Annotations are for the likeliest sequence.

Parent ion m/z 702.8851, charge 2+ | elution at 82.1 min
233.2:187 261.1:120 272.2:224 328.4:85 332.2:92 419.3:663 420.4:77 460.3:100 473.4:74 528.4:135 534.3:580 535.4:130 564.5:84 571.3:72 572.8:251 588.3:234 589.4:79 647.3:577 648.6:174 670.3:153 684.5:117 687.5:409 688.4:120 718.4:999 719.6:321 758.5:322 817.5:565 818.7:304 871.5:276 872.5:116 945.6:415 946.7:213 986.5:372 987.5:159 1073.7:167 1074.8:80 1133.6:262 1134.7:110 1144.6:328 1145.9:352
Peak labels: 272.2 y2; 419.3 y3; 534.3 y4; 647.3 y5; 718.4 y6; 817.5 y7; 945.6 y8; 473.4 y8++; 1073.7 y9; 1144.6 y10; 572.8 y10++; 261.1 b2; 332.2 b3; 460.3 b4; 588.3 b5; 687.5 b6; 758.5 b7; 871.5 b8; 986.5 b9; 1133.6 b10; 528.4 y9-H2O++; 571.3 b5-NH3; 670.3 b6-NH3; 233.2 a2; 420.4 y3 iso1; 535.4 y4 iso1; 589.4 b5 iso1; 688.4 b6 iso1; 719.6 y6 iso1; 818.7 y7 iso1; 872.5 b8 iso1; 946.7 y8 iso1; 987.5 b9 iso1; 1074.8 y9 iso1; 1134.7 b10 iso1
Assignment: FIAQQVALDFPR [very high]
Molecular formula: C66H101N17O17
Calculated monoisotopic mass: 1403.7561 Da
Precursor mass error: -0.3 ppm
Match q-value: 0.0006
From protein: Hydrolase, alpha/beta fold family (MXAN_0201, Q1DFU0)
Residues: 149-160
Species: Myxococcus xanthus
Neutral mass: 1403.756 Da
Order taken from the database: F1-I2, P11-R12

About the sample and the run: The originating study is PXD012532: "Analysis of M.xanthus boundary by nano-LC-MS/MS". Species: Myxococcus xanthus DK 1622. Colony cells at interaction zone scraped from CTT agar, sonicated in PBS, reduced/alkylated, filter desalted, trypsin in-solution digest, ZipTip C18; nano-LC C18 (Reprosil) 120 min gradient, LTQ Orbitrap Velos Pro, DDA top10 CID. Conditions of this sample: strain: DK1622; material: colony cells from interaction zone; medium: CTT agar (1.5%); pairing: wild type with wild type (non-boundary); genotype: wild type. Proteins were proteolysed with trypsin. Mass spectrometer LTQ Orbitrap Velos, fragmentation CID. Expect fragment mass errors of up to 0.5 m/z.